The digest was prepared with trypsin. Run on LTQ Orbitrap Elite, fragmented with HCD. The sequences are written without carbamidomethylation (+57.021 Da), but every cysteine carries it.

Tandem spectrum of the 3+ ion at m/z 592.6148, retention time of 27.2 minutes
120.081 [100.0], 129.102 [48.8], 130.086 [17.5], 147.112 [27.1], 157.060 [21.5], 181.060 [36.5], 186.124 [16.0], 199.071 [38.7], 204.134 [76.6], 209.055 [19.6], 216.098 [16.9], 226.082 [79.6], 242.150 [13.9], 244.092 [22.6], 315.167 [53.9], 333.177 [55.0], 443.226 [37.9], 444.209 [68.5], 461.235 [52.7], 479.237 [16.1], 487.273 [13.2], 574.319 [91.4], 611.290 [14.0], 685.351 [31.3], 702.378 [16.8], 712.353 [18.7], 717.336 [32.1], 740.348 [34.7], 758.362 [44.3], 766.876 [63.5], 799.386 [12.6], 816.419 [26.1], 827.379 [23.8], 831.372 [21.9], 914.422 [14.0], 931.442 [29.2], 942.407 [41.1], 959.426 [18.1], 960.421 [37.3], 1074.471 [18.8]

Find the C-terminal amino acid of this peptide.
Lysine, symbol K.

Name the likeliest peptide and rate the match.
ENPRNFSDNQLQEGK, 0.99

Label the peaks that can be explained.
imm(F) 120.08
y1-H2O 129.10
y1-NH3 130.09
y1 147.11
y2-H2O 186.12
y2 204.13
a2 216.10
b2-H2O 226.08
internal QL 242.15
b2 244.09
y3-H2O 315.17
y3 333.18
y4-H2O 443.23
y4-NH3 444.21
y4 461.24
b4-H2O 479.24
y5 574.32
b5 611.29
y6-NH3 685.35
y6 702.38
internal PRNFSD 717.34
b6-H2O 740.35
b6 758.36
y13++ 766.88
y7-NH3 799.39
y7 816.42
b7-H2O 827.38
y8-NH3 914.42
y8 931.44
b8-H2O 942.41
b8 960.42
b9 1074.47

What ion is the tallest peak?
You are looking at imm(F) at m/z 120.081, which corresponds to the immonium ion of phenylalanine.

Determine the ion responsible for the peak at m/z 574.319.
Peak at m/z 574.319, assigned y5: the last 5 residues (LQEGK), charge 1+.